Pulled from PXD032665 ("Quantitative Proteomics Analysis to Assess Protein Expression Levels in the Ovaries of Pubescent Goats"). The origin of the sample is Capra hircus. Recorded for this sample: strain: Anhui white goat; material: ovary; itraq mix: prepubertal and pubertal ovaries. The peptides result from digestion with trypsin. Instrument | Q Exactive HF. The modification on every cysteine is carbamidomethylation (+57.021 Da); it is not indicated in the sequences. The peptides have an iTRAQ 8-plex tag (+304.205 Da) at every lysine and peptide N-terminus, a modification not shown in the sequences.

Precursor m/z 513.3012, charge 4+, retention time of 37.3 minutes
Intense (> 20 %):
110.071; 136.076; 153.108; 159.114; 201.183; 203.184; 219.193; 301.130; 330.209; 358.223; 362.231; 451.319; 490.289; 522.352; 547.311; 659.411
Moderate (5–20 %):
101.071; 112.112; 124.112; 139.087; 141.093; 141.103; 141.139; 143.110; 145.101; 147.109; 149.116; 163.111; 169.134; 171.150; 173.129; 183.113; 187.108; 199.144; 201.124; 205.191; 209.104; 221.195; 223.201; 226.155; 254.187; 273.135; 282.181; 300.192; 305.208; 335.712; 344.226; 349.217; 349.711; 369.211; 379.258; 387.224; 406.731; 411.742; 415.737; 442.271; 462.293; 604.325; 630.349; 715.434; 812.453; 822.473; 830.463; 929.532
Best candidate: GQGT[Dehydrated]LSVVTVYHAK (60%) or GQGTLS[Dehydrated]VVTVYHAK (25%)
Localization is not certain.
Species: Bos taurus; Precursor neutral mass: 2049.176 Da
Fragment matches (top candidate):
* 101.071 = imm(Q)
* 110.071 = imm(H)
* 136.076 = imm(Y)
* 173.129 = internal LS-CO
* 183.113 = internal LS-H2O
* 187.108 = internal SV
* 199.144 = internal VV
* 201.124 = internal LS
* 209.104 = internal HA
* 273.135 = internal YH-CO
* 282.181 = internal LSV-H2O
* 300.192 = internal LSV
* 301.130 = internal YH
* 305.208 = intact tag
* 330.209 = y3++
* 362.231 = b1
* 387.224 = internal SVVT
* 411.742 = y4++
* 451.319 = y1
* 462.293 = a2
* 490.289 = b2
* 522.352 = y2
* 547.311 = b3
* 630.349 = b4
* 659.411 = y3
* 812.453 = b6-H2O
* 822.473 = y4
* 830.463 = b6
* 929.532 = b7